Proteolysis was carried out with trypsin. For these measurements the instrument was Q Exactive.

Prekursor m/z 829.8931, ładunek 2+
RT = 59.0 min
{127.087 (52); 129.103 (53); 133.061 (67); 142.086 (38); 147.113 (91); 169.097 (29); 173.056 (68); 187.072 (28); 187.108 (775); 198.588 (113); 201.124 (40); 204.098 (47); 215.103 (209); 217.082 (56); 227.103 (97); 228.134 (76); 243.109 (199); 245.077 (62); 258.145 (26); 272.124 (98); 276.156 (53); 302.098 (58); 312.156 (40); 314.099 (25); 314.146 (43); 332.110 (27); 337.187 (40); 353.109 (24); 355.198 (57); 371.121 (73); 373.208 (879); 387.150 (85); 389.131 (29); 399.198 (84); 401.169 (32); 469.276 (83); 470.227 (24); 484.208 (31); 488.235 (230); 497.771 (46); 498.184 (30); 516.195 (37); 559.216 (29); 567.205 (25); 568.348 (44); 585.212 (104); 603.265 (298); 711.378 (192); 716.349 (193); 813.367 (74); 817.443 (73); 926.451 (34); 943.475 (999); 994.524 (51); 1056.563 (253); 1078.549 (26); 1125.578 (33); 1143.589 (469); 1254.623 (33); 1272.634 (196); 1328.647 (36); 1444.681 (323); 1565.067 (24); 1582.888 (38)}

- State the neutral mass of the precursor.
  Neutral mass: 1657.772 Da; formula: (m/z − 1.00728) × 2.

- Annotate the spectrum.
    129.10 y1-H2O+
  147.11 y1+
  173.06 internal GD
  187.11 a2+
  201.12 internal SI
  215.10 b2+
  217.08 internal ES
  227.10 internal PE
  228.13 internal LN
  245.08 internal DE
  258.15 y2-H2O+
  272.12 b3+
  276.16 y2+
  302.10 internal GDE
  314.10 internal DES-H2O
  332.11 internal DES
  355.20 y3-H2O+
  373.21 y3+
  387.15 b4+
  389.13 internal GDES
  401.17 internal VGDE
  470.23 y4-H2O+
  488.24 y4+
  498.18 b5-H2O+
  516.20 b5+
  585.21 b6-H2O+
  603.27 y5+
  716.35 y6+
  813.37 y7-NH3+
  926.45 y8-NH3+
  943.48 y8+
  1056.56 y9+
  1125.58 y10-H2O+
  1143.59 y10+
  1254.62 y11-H2O+
  1272.63 y11+
  1444.68 y13+

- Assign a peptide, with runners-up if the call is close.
  DVGDESILNIDDPEK, probability 0.99

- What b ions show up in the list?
  b2, b3, b4 and b5.

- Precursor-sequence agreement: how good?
  +2.0 ppm, based on a calculated m/z of 829.8914.

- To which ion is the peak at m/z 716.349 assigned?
  m/z 716.349 is labelled y6+, which refers to the last 6 residues (IDDPEK), charge 1+.